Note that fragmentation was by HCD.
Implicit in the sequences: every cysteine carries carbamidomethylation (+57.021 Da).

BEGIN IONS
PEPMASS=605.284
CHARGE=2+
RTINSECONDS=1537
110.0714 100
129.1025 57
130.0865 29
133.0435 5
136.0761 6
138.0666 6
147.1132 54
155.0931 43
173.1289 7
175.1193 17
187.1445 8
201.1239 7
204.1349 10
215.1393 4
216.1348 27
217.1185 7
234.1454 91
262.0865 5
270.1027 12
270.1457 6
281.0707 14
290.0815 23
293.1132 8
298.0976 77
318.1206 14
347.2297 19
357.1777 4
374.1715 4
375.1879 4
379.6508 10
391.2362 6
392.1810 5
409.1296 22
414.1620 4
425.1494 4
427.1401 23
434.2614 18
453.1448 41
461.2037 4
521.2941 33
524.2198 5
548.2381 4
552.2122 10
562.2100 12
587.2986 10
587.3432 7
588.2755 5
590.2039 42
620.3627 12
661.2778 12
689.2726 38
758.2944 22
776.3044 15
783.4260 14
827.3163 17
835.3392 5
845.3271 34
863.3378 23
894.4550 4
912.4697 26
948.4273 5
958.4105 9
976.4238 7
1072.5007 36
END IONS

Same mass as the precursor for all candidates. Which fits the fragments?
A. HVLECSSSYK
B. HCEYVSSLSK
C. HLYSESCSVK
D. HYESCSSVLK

The answer is B, HCEYVSSLSK.

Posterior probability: 99%
Peak annotations:
immonium H 110.07
y1-H2O+ 129.10
y1-NH3+ 130.09
immonium C(cam) 133.04
immonium Y 136.08
y1+ 147.11
int SL-CO 173.13
int SL 201.12
y2-H2O+ 216.13
y2-NH3+ 217.12
y2+ 234.15
int CE-CO 262.09
a2+ 270.10
int CE 290.08
int EY 293.11
b2+ 298.10
y3+ 347.23
int EYV-H2O 374.17
int SSLS 375.19
b6-H2O++ 379.65
int EYV 392.18
b3-H2O+ 409.13
b3+ 427.14
y4+ 434.26
int CEY 453.14
y5+ 521.29
int CEYV 552.21
a4+ 562.21
b4+ 590.20
y6+ 620.36
a5+ 661.28
b5+ 689.27
b6-H2O+ 758.29
b6+ 776.30
y7+ 783.43
a7+ 835.34
b7-H2O+ 845.33
b7+ 863.34
y8-H2O+ 894.46
y8+ 912.47
a8+ 948.43
b8-H2O+ 958.41
b8+ 976.42
y9+ 1072.50